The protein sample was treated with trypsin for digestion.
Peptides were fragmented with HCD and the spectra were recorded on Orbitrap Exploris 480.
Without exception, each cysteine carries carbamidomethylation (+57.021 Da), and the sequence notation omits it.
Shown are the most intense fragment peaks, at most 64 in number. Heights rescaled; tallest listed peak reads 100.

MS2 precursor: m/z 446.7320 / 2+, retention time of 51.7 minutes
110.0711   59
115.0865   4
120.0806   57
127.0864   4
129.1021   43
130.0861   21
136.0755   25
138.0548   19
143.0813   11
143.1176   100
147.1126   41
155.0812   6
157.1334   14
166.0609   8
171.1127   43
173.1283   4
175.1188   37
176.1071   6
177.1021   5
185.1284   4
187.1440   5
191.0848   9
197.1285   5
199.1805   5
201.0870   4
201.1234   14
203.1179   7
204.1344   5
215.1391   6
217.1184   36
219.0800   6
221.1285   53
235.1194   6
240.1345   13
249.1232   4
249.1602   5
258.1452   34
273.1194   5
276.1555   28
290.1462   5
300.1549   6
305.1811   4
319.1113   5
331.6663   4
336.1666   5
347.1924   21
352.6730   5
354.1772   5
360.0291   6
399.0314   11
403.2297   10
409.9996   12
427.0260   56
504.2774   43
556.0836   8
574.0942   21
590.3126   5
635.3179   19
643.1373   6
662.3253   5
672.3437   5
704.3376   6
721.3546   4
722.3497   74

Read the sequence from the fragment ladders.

The neutral mass is 891.449 Da for the 2+ precursor at m/z 446.7320.

For the y series, read from the C-terminus and start from water plus a proton (19.018):
y1 175.1188: +156.1010 = R
y2 290.1462: +115.0274 = D
y3 403.2297: +113.0835 = L/I
y4 504.2774: +101.0477 = T
y5 635.3179: +131.0405 = M
y6 722.3497: +87.0318 = S
Subtracting the last y ion from MH+: 170.11 = a gap that fits A + V, or G + L/I (order open)

b ladder as read from the N-terminus, with a proton (1.007) as the base:
b2 171.1127: +170.1054 = a gap that fits A + V, or G + L/I (order open)
b3 258.1452: +87.0325 = S

These steps get as far as <170.1054>SMTLDR, leaving the gaps open. L is written for L/I.

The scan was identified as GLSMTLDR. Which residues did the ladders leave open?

170.1054 = GL (calculated 170.106)
Its calculated mass is 891.448 Da, and the precursor gives 891.449.

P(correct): 0.99
Peaks accounted for: 143.12 (a2); 722.35 (y6); 504.28 (y4); 171.11 (b2); 175.12 (y1); 258.15 (b3); 635.32 (y5); 240.13 (b3-18); 403.23 (y3); 704.34 (y6-18); 352.67 (y6-18^2+); 273.12 (y2-17); 290.15 (y2)